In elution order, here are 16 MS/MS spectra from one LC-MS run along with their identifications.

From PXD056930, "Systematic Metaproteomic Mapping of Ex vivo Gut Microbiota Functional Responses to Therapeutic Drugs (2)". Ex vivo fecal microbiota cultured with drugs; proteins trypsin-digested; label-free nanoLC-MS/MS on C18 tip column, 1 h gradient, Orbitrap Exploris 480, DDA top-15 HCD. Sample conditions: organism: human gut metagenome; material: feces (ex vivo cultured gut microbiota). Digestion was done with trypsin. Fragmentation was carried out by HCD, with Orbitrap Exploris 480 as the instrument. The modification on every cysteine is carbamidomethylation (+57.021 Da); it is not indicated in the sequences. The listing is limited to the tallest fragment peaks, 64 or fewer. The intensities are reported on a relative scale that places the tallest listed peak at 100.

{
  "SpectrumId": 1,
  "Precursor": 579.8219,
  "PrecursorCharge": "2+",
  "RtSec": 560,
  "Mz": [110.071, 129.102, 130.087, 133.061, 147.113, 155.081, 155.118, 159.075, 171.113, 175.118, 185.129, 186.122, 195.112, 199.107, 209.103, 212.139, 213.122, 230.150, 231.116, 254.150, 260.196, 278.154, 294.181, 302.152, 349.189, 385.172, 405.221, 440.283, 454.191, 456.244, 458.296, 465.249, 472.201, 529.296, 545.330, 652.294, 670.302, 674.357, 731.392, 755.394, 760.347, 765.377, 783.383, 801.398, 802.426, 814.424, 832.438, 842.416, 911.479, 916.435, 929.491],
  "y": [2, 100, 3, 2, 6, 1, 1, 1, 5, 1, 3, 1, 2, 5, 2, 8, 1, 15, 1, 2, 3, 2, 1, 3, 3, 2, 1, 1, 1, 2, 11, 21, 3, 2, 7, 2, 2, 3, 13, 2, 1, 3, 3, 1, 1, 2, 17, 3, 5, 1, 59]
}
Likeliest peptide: TKPTGESPTLK
Assignment confidence: 0.99
Bond coverage: 8 of 10
Stretches of unproven order: G5-E6, P8-T9
Fragment assignments: 129.102 y1-18 | 130.087 y1-17 | 147.113 y1 | 159.075 int TG | 171.113 int PT-28 | 199.107 int PT | 212.139 b2-18 | 213.122 b2-17 | 230.150 b2 | 260.196 y2 | 385.172 int PTGE | 440.283 y4-18 | 456.244 y9-18^2 | 458.296 y4 | 465.249 y9^2 | 472.201 int PTGES | 529.296 y10^2 | 545.330 y5 | 731.392 y7 | 814.424 y8-18 | 832.438 y8 | 911.479 y9-18 | 929.491 y9

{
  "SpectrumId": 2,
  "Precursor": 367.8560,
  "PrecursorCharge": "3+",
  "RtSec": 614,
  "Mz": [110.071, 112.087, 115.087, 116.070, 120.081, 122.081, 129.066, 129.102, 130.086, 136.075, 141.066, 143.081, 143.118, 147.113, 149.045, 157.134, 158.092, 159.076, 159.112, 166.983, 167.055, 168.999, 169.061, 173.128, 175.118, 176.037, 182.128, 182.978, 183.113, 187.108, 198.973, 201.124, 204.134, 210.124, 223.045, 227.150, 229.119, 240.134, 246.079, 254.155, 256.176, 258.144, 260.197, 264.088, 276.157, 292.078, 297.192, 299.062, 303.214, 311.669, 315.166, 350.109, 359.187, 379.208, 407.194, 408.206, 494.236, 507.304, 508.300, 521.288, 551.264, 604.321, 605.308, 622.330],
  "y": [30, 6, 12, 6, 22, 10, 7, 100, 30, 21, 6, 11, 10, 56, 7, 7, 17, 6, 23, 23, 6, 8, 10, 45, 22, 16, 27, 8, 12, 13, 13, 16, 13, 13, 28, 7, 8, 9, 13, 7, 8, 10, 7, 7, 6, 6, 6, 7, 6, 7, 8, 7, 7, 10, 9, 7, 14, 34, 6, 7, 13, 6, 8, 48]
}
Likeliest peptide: SLNEHLSSSK
Assignment confidence: 0.98
Bond coverage: 5 of 9
Stretches of unproven order: S1-L2, E4-H5
Fragment assignments: 110.071 imm. H | 129.102 y1-18 | 130.086 y1-17 | 147.113 y1 | 173.128 a2 | 183.113 b2-18 | 201.124 b2 | 315.166 b3 | 408.206 y4 | 494.236 int LNEH | 521.288 y5

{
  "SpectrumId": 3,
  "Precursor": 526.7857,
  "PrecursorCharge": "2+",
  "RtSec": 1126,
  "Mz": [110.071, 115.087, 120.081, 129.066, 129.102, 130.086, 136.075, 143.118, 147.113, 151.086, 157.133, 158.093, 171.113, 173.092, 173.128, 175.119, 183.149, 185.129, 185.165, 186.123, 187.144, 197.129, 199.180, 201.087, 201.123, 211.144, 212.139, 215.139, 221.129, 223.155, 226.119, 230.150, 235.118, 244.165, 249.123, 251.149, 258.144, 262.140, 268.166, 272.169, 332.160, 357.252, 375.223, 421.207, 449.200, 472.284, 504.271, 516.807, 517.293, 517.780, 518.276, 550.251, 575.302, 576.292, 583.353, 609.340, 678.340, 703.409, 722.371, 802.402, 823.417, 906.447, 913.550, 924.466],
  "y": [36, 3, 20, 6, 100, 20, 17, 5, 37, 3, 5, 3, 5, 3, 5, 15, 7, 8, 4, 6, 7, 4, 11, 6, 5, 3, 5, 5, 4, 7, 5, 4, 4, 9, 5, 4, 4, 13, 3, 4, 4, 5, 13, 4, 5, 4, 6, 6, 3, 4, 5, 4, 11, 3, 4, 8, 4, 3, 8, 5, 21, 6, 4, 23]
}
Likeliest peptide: KTTFAELDK
Assignment confidence: 0.99
Bond coverage: 8 of 8
Stretches of unproven order: none
Fragment assignments: 120.081 imm. F | 129.102 y1-18 | 130.086 y1-17 | 147.113 y1 | 212.139 b2-18 | 230.150 b2 | 262.140 y2 | 375.223 y3 | 421.207 int TTFA | 449.200 int TFAE | 504.271 y4 | 517.780 prec-18^2 | 518.276 prec-17^2 | 575.302 y5 | 678.340 b6 | 722.371 y6 | 823.417 y7 | 906.447 b8 | 924.466 y8

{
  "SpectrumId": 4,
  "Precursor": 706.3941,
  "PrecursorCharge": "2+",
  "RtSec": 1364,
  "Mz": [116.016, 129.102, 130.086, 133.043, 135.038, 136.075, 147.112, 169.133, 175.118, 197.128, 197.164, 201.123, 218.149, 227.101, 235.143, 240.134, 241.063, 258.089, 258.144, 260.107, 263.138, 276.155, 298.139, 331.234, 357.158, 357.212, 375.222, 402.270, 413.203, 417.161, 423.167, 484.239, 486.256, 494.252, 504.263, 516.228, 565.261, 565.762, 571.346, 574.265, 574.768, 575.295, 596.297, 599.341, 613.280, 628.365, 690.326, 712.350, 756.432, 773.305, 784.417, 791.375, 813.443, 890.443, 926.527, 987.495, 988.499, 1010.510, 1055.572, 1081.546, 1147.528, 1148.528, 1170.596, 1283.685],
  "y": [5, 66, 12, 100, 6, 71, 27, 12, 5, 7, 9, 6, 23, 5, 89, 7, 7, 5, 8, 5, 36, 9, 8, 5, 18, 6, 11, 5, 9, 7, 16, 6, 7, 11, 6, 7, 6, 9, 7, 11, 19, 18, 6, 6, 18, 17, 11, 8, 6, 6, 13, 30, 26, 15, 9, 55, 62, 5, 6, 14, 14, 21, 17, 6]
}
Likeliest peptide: KIDEIGGAPEAIAK
Assignment confidence: 0.99
Bond coverage: 10 of 13
Stretches of unproven order: G6-A8, P9-E10
Fragment assignments: 129.102 y1-18 | 130.086 y1-17 | 147.112 y1 | 201.123 y2-17 | 218.149 y2 | 331.234 y3 | 357.212 b3 | 402.270 y4 | 486.256 b4 | 571.346 a5 | 599.341 b5 | 628.365 y6 | 784.417 b8 | 813.443 y9 | 926.527 y10 | 1010.510 b10 | 1055.572 y11 | 1081.546 b11 | 1170.596 y12 | 1283.685 y13
Probable co-eluting peptide: YVCPVTDAEVEK (2+, m/z 705.33): 263.138 b2 | 276.155 y2 | 375.222 y3 | 423.167 b3 | 504.263 y4 | 690.326 y6 | 791.375 y7 | 890.443 y8 | 987.495 y9 | 1147.528 y10

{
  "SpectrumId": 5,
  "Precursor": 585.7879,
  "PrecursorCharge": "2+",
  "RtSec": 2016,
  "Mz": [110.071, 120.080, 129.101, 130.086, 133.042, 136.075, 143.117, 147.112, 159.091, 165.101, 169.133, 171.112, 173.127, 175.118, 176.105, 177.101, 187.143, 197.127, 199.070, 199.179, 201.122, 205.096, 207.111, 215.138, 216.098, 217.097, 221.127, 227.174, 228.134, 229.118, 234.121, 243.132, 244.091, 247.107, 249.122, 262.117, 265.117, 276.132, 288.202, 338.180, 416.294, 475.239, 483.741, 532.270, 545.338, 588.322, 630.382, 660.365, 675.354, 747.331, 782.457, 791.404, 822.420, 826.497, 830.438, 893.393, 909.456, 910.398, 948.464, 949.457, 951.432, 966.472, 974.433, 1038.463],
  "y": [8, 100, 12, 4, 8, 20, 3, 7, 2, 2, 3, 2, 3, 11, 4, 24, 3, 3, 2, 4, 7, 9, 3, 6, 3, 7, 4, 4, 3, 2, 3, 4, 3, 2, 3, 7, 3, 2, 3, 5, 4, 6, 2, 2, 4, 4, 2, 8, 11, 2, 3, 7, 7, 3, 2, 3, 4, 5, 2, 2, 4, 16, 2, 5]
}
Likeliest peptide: GFGSFSLHYR
Assignment confidence: 0.99
Bond coverage: 8 of 9
Stretches of unproven order: G1-F2
Fragment assignments: 110.071 imm. H | 120.080 imm. F | 136.075 imm. Y | 173.127 int SL-28 | 175.118 y1 | 177.101 a2 | 201.122 int SL | 205.096 b2 | 234.121 a3 | 262.117 b3 | 338.180 y2 | 475.239 y3 | 483.741 y8^2 | 588.322 y4 | 675.354 y5 | 822.420 y6 | 909.456 y7 | 948.464 y8-18 | 949.457 y8-17 | 966.472 y8
Probable co-eluting peptide: FNEYAGRGEFESCMDELRK (4+, m/z 585.26): 147.112 y1 | 416.294 y3 | 545.338 y4 | 660.365 y5 | 791.404 y6 | 951.432 y7 | 1038.463 y8

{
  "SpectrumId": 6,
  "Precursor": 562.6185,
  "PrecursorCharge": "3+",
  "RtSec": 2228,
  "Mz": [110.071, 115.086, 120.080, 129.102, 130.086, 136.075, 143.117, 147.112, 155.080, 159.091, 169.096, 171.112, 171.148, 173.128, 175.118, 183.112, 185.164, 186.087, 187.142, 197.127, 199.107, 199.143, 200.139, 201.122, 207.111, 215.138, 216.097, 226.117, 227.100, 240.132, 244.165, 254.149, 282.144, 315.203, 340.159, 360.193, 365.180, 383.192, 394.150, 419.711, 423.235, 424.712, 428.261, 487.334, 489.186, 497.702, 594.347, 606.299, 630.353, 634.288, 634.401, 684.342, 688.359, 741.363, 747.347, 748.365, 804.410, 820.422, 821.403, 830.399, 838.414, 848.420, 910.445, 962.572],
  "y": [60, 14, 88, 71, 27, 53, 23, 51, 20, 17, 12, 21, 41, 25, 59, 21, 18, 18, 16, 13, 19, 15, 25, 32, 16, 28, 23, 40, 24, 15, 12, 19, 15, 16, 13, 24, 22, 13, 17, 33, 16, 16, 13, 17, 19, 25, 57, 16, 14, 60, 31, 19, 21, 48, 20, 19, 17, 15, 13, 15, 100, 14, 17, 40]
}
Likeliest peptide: SFRNEITPGNFTFR
Assignment confidence: 0.90
Bond coverage: 6 of 13
Stretches of unproven order: S1-E5, I6-T7, N10-F11, T12-F13
Fragment assignments: 120.080 imm. F | 175.118 y1 | 207.111 a2 | 419.711 y7^2 | 423.235 y3 | 424.712 b7^2 | 606.299 a5 | 634.288 b5 | 684.342 y5 | 741.363 y6 | 820.422 a7 | 838.414 y7 | 848.420 b7

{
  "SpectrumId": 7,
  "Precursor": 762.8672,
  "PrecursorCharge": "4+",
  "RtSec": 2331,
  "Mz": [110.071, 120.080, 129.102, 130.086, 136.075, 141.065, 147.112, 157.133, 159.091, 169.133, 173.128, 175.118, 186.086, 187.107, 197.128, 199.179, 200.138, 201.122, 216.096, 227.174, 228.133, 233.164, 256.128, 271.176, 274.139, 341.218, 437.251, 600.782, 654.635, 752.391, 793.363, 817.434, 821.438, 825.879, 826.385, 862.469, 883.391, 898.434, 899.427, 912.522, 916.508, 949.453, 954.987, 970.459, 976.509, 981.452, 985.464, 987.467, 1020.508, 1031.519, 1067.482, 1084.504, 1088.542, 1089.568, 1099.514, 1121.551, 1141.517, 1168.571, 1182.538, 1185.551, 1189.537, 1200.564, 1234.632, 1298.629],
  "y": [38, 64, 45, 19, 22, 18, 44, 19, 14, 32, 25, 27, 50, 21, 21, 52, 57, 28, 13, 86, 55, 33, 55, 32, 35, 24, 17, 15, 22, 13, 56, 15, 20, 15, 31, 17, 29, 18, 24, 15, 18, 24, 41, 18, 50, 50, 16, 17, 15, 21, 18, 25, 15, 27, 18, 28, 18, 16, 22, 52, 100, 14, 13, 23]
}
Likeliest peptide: GGAISSVVPFCSHVDHTEHDVDVIVSER
Assignment confidence: 0.90
Bond coverage: 9 of 27
Stretches of unproven order: G1-A3, I4-V7, P9-F10, S12-H16, T17-D20, D22-E27
Fragment assignments: 110.071 imm. H | 120.080 imm. F | 175.118 y1 | 186.086 b3 | 256.128 int SSV-18 | 274.139 int SSV | 793.363 y20^3 | 817.434 y7 | 825.879 b16^2 | 826.385 y21^3 | 916.508 y8 | 987.467 y17^2 | 1067.482 y18^2 | 1189.537 y20^2

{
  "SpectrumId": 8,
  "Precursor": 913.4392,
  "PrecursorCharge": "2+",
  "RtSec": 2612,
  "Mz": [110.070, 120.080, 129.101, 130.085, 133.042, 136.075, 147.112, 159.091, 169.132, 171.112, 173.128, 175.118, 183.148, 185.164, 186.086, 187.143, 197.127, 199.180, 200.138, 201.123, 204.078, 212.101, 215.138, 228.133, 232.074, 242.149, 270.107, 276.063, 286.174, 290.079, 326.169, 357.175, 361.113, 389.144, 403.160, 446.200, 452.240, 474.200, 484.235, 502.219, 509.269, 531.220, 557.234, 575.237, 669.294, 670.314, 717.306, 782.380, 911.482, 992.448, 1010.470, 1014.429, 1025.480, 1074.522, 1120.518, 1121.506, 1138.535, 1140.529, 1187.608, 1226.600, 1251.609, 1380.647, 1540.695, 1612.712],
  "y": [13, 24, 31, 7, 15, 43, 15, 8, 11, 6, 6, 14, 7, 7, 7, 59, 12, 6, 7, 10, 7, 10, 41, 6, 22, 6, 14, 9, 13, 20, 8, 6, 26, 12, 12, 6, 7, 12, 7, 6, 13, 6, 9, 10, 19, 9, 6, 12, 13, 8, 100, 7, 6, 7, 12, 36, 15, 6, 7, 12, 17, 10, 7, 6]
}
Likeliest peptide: TIACEIQPMLCGSAFK
Assignment confidence: 0.99
Bond coverage: 11 of 15
Stretches of unproven order: T1-I2, P8-M9, S13-F15
Fragment assignments: 120.080 imm. F | 129.101 y1-18 | 130.085 y1-17 | 133.042 imm. C(cam) | 147.112 y1 | 187.143 a2 | 197.127 b2-18 | 204.078 int AC-28 | 215.138 b2 | 232.074 int AC | 242.149 int IQ | 286.174 b3 | 290.079 int CE | 361.113 int ACE | 403.160 int CEI | 446.200 b4 | 452.240 y4 | 474.200 int IACE | 509.269 y5 | 531.220 int CEIQ | 557.234 b5-18 | 575.237 b5 | 669.294 y6 | 670.314 b6-18 | 782.380 y7 | 992.448 y9-18 | 1010.470 y9 | 1120.518 y10-18 | 1121.506 y10-17 | 1138.535 y10 | 1140.529 b10-17 | 1251.609 y11 | 1380.647 y12 | 1540.695 y13

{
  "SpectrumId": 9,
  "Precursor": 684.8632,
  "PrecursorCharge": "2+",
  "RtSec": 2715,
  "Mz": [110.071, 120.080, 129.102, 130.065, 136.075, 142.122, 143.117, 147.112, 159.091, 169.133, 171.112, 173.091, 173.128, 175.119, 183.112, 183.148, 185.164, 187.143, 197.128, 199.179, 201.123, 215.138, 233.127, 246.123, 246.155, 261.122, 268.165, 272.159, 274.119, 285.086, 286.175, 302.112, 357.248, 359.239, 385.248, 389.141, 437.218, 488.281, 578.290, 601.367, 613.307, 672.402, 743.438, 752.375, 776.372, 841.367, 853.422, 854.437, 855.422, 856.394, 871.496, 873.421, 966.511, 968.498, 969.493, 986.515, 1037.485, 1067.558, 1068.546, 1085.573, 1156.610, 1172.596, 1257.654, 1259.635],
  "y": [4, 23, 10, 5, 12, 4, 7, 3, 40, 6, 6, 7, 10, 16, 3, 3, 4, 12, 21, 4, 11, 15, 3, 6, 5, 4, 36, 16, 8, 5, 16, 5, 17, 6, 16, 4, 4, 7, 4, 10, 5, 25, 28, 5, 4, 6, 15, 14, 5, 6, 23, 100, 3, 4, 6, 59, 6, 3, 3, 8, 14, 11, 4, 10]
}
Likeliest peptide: LSTTITGLEMFR
Assignment confidence: 0.90
Bond coverage: 6 of 11
Stretches of unproven order: L1-S2, G7-F11
Fragment assignments: 120.080 imm. F | 173.128 a2 | 175.119 y1 | 183.112 b2-18 | 201.123 b2 | 752.375 y6 | 853.422 y7 | 966.511 y8 | 1067.558 y9

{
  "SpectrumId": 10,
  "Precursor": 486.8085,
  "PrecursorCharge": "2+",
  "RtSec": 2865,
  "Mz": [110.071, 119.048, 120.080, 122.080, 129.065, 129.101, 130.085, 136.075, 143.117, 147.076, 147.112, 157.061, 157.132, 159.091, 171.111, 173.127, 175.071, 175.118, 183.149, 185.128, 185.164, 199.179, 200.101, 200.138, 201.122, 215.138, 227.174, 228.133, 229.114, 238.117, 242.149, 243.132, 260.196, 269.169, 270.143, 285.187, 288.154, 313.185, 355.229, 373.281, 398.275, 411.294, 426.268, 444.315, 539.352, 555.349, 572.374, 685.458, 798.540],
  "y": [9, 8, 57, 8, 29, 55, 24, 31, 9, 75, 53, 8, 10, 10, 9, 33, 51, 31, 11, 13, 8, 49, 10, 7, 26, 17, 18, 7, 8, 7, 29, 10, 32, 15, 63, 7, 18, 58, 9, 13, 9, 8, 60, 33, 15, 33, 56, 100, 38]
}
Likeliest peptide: SSLIQALLK
Assignment confidence: 0.99
Bond coverage: 7 of 8
Stretches of unproven order: none
Fragment assignments: 129.101 y1-18 | 130.085 y1-17 | 147.076 a2 | 147.112 y1 | 157.061 b2-18 | 157.132 int AL-28 | 173.127 int SL-28 | 175.071 b2 | 185.128 int AL | 199.179 int LI-28 | 200.101 int QA | 201.122 int SL | 227.174 int LI | 242.149 int IQ | 260.196 y2 | 270.143 b3-18 | 288.154 b3 | 313.185 int IQA | 373.281 y3 | 426.268 int LIQA | 444.315 y4 | 555.349 y5-17 | 572.374 y5 | 685.458 y6 | 798.540 y7

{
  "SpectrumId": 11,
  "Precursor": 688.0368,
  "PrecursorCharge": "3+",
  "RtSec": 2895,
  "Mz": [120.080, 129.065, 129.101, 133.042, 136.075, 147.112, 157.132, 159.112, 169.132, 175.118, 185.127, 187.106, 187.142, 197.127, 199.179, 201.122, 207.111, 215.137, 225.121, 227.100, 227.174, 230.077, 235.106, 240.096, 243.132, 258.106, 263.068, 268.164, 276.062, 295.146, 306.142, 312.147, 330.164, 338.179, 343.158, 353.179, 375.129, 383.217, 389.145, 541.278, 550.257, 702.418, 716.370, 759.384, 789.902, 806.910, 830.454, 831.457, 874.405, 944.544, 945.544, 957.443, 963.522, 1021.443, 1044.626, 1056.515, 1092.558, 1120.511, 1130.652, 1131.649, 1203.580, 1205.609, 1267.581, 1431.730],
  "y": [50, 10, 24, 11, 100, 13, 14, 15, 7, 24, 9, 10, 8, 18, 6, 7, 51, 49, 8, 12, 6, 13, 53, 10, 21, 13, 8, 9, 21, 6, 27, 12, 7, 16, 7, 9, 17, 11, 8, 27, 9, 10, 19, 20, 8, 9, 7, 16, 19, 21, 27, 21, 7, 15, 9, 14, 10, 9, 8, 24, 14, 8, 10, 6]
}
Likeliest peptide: EQIIFPEIEFEKVDAVR
Assignment confidence: 0.90
Bond coverage: 6 of 16
Stretches of unproven order: E1-Q2, P6-I8, F10-V16
Fragment assignments: 120.080 imm. F | 175.118 y1 | 240.096 b2-18 | 258.106 b2 | 353.179 b3-18 | 716.370 y12^2 | 789.902 y13^2 | 963.522 y8 | 1092.558 y9 | 1431.730 y12
Probable co-eluting peptide: YAALCDVFVM(+15.99)DAFGTAHR (3+, m/z 687.32): 235.106 b2 | 306.142 b3 | 541.278 y5 | 759.384 y7 | 874.405 y8 | 1021.443 y9 | 1120.511 y10 | 1267.581 y11

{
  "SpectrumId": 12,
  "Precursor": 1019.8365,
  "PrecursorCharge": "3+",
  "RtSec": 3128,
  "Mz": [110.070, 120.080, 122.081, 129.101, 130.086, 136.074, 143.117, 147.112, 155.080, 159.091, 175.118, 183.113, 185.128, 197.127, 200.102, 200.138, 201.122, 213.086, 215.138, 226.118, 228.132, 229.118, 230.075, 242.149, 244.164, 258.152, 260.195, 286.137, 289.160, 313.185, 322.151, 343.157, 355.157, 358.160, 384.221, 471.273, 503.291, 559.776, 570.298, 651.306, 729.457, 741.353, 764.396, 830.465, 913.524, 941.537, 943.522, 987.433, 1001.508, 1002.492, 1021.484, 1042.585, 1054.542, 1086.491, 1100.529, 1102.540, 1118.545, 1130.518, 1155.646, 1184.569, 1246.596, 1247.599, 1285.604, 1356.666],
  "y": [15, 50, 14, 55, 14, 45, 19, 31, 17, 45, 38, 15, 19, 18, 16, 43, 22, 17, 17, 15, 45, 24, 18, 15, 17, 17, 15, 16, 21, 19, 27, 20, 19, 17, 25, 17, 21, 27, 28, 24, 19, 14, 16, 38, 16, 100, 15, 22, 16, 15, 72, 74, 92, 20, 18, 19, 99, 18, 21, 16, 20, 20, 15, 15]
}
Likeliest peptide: NIVDEETGEVIANCNDEITPDLLSQLR
Assignment confidence: 0.90
Bond coverage: 7 of 26
Stretches of unproven order: N1-I2, V3-V10, I11-I18, P20-D21, S24-L26
Fragment assignments: 175.118 y1 | 200.138 a2 | 228.132 b2 | 286.137 int GEV | 358.160 int DEI | 471.273 y8^2 | 503.291 y4 | 729.457 y6 | 941.537 y8 | 1042.585 y9 | 1086.491 b10

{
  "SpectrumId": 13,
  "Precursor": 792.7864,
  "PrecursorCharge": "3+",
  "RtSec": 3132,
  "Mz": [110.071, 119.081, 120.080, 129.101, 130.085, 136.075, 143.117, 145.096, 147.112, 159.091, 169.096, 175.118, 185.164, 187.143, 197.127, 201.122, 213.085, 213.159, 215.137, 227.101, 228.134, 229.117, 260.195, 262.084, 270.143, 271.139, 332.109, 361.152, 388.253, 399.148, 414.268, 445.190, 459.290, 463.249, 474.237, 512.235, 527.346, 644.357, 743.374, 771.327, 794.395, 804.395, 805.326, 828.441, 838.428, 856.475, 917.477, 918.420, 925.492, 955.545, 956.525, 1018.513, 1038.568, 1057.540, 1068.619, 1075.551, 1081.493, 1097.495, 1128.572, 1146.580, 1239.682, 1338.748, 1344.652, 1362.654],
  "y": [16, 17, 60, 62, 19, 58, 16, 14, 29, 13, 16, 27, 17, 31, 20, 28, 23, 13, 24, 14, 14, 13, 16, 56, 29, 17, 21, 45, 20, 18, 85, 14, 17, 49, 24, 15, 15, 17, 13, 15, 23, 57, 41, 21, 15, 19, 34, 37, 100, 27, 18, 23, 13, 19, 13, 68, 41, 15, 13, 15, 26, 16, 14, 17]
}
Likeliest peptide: EKGLTDVLVIGGGVIPDADIPGLK
Assignment confidence: 0.90
Bond coverage: 11 of 23
Stretches of unproven order: E1-L8, D17-D19, P21-G22
Fragment assignments: 129.101 y1-18 | 130.085 y1-17 | 147.112 y1 | 228.134 int IGG | 260.195 y2 | 271.139 int GGGV | 399.148 int PDAD | 414.268 y4 | 463.249 y9^2 | 512.235 int PDADI | 527.346 y5 | 828.441 y8 | 856.475 b8 | 925.492 y9 | 955.545 b9 | 1038.568 y10 | 1068.619 b10 | 1239.682 b13 | 1338.748 b14
Probable co-eluting peptide: TCVITDDIVDTAGTLCNAAGALK (3+, m/z 793.72): 262.084 b2 | 361.152 b3 | 388.253 y4 | 459.290 y5 | 474.237 b4 | 804.395 y8 | 917.477 y9 | 918.420 b8 | 1075.551 y11 | 1146.580 y12 | 1362.654 y14

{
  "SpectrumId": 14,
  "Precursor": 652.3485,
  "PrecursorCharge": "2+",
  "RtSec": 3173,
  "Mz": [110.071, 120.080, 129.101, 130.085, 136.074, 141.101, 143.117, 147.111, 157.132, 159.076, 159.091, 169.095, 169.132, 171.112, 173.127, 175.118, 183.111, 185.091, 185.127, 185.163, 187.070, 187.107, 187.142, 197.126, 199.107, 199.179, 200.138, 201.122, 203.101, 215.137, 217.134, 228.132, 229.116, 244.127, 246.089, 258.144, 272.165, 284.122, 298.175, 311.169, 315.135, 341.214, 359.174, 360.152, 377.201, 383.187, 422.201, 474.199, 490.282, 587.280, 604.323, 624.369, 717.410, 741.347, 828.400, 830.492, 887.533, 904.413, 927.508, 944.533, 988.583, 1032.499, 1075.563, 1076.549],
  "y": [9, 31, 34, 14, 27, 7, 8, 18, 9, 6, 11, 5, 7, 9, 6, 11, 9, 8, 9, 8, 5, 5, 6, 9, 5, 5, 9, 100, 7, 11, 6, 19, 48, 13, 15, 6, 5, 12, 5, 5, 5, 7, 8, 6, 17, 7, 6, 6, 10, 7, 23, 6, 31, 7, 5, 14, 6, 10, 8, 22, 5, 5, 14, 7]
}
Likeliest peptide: DLMNLLNLTEK
Assignment confidence: 0.99
Bond coverage: 8 of 10
Stretches of unproven order: D1-L2, T9-E10
Fragment assignments: 129.101 y1-18 | 130.085 y1-17 | 147.111 y1 | 187.142 int LT-28 | 197.126 int LT-18 | 200.138 int NL-28 | 201.122 a2 | 215.137 int LT | 228.132 int NL | 229.116 b2 | 246.089 int MN | 258.144 y2-18 | 341.214 int NLL | 359.174 int LMN | 360.152 b3 | 377.201 y3 | 474.199 b4 | 490.282 y4 | 587.280 b5 | 604.323 y5 | 717.410 y6 | 830.492 y7 | 927.508 y8-17 | 944.533 y8 | 1075.563 y9

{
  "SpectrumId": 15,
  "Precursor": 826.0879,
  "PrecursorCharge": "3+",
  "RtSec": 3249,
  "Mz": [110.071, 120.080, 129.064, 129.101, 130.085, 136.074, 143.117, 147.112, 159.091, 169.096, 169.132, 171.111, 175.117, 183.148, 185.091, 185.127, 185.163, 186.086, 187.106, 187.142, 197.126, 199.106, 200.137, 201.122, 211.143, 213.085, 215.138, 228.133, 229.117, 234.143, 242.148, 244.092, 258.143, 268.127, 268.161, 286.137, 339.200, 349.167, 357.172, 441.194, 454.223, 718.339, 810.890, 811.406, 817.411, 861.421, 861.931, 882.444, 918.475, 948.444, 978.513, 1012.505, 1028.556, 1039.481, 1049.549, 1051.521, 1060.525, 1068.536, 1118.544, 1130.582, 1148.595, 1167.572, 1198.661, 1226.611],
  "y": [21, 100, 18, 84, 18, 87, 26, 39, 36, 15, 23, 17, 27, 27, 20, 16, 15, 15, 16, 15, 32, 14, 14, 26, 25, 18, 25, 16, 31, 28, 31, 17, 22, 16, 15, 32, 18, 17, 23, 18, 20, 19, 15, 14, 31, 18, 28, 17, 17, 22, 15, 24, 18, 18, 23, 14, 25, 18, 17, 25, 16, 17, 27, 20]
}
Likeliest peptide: AGIDPSTLTGPDAIKEAFETIDSK
Assignment confidence: 0.90
Bond coverage: 11 of 23
Stretches of unproven order: A1-G2, S6-L8, G10-I14, E16-I21
Fragment assignments: 120.080 imm. F | 129.064 b2 | 129.101 y1-18 | 130.085 y1-17 | 147.112 y1 | 234.143 y2 | 242.148 b3 | 286.137 int GID | 349.167 y3 | 357.172 b4 | 454.223 b5 | 810.890 y15^2 | 861.421 y16^2 | 1039.481 y9 | 1051.521 y20-18^2 | 1060.525 y20^2 | 1167.572 y10

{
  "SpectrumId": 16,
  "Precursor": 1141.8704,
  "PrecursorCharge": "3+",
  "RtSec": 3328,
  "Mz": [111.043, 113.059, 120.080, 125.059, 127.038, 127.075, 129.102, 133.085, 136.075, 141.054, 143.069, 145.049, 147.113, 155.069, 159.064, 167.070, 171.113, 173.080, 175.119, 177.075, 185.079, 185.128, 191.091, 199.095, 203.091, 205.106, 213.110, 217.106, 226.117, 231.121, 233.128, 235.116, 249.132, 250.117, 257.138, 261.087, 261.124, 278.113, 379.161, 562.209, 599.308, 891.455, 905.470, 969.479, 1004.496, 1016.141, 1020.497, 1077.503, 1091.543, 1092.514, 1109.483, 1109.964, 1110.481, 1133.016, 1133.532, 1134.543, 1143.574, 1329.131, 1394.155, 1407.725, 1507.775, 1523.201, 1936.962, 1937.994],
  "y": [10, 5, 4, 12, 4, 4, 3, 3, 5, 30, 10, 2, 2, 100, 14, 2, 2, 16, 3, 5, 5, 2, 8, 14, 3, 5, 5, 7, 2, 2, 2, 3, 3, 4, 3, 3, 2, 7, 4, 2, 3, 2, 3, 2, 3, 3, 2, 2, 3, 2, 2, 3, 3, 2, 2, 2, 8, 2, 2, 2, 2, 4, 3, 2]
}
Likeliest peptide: NYTPYEGDESFLAGATEATTTLWDKVMEGVK
Assignment confidence: 0.90
Bond coverage: 8 of 30
Stretches of unproven order: N1-Y2, P4-L12, G14-A18, T19-L22, D24-V30
Fragment assignments: 120.080 imm. F | 129.102 y1-18 | 136.075 imm. Y | 147.113 y1 | 250.117 a2 | 261.087 b2-17 | 278.113 b2 | 379.161 b3 | 905.470 y8 | 1004.496 y19^2 | 1091.543 y9 | 1507.775 y13 | 1523.201 y28^2 | 1936.962 y18